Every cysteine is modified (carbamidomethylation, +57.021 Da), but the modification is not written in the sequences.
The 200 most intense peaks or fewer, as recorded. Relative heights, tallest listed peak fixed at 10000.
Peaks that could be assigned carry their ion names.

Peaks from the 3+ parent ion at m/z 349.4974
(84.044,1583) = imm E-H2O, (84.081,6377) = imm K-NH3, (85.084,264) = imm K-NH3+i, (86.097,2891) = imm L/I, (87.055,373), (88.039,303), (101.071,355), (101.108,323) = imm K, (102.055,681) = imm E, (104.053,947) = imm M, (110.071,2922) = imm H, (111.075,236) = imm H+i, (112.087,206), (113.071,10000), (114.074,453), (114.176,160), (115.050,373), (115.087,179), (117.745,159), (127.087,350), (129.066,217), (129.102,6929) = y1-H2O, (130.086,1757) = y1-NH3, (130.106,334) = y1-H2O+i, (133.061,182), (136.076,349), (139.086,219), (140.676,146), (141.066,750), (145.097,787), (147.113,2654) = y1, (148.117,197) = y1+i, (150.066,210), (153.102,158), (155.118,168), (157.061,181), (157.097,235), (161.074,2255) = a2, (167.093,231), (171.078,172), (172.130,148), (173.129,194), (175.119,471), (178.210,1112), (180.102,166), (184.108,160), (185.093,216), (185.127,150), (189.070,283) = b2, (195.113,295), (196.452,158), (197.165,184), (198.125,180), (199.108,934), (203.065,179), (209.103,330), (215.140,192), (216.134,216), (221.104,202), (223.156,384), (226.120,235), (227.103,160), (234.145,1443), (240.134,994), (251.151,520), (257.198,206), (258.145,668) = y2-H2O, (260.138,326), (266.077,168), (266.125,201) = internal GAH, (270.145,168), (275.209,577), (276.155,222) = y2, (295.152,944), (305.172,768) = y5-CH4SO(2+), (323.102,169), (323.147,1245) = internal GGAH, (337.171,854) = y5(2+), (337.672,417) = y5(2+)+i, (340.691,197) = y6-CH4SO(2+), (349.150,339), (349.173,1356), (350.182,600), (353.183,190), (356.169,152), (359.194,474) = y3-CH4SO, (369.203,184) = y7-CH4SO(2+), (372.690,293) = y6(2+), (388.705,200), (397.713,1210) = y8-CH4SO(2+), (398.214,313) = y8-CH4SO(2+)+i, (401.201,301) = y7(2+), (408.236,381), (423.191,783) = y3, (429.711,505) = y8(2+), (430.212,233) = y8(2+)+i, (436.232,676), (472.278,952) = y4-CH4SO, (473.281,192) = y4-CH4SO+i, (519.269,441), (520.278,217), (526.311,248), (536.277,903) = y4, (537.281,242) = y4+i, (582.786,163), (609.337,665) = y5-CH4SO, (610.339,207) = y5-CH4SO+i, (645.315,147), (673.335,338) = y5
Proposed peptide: GMGGAHLM(+15.99)EK (high, 99%)
Mods: oxidation on M8
Chemical formula: C42H71N13O14S2
Calculated mass: 1045.4685 Da
Error: +1.8 ppm
Cleavages seen: 8 of 9
Order taken from the database: G1-M2

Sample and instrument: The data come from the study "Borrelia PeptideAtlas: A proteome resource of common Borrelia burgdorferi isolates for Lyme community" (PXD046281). The sample was taken from Borreliella burgdorferi. Sample details: run type: fraction series; strain: B31-5A4; extract: total proteome, high pH reversed-phase fractionation; fraction: fraction 13.